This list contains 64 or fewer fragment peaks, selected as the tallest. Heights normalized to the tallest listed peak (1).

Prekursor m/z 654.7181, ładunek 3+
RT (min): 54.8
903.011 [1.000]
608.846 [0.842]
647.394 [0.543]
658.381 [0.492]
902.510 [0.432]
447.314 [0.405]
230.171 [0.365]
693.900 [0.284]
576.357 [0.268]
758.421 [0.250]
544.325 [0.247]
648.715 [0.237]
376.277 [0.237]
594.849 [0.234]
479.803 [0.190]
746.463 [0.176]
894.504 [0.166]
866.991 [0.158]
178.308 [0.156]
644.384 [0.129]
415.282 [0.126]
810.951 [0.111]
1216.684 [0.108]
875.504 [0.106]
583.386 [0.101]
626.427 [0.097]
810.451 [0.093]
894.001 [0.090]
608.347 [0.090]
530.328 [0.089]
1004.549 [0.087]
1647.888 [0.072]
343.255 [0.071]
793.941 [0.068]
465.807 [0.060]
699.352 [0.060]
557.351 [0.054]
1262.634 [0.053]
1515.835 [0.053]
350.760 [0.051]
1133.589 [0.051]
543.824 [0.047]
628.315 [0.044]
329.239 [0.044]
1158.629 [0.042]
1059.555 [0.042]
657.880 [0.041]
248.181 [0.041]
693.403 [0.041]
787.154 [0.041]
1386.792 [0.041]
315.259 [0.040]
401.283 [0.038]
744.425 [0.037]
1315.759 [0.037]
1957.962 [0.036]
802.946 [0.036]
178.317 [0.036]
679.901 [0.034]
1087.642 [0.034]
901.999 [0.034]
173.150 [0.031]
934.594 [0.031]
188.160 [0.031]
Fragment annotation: 376.277 (y1), 447.314 (y2), 576.357 (y3), 647.394 (y4), 746.463 (y5), 875.504 (y6), 1004.549 (y7), 1133.589 (y8), 1262.634 (y9), 810.451 (y10^2), 343.255 (b1), 350.760 (b2^2), 415.282 (b3^2), 479.803 (b4^2), 1087.642 (b5), 544.325 (b5^2), 1216.684 (b6), 608.846 (b6^2), 1315.759 (b7), 658.381 (b7^2), 1386.792 (b8), 693.900 (b8^2), 1515.835 (b9), 758.421 (b9^2), 793.941 (b10^2), 315.259 (a1), 648.715 (parent-H2O^3), 230.171 (whole tag), 810.951 (y10^2 13C)
Peptide: [TMT6plex]-LK[TMT6plex]EEEEVAEAK[TMT6plex]
Chance of being right: 99%
Could also be: none found
Elemental formula: C78[13C]12H151N16[15N]3O28; Monoisotopic mass: 1961.1290 Da; Intensity explained: 60%; Bond coverage: 10 of 10; Measured neutral mass: 1961.132 Da

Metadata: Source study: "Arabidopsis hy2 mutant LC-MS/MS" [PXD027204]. The sample is from Arabidopsis thaliana. Recorded for this sample: strain: Col-4; material: seedlings; genotype: wild type; medium: half-strength Murashige and Skoog, 1% sucrose, agar; fraction: 5. Protein cleavage by trypsin. The measurements used Orbitrap Fusion Lumos as the mass spectrometer and HCD for fragmentation.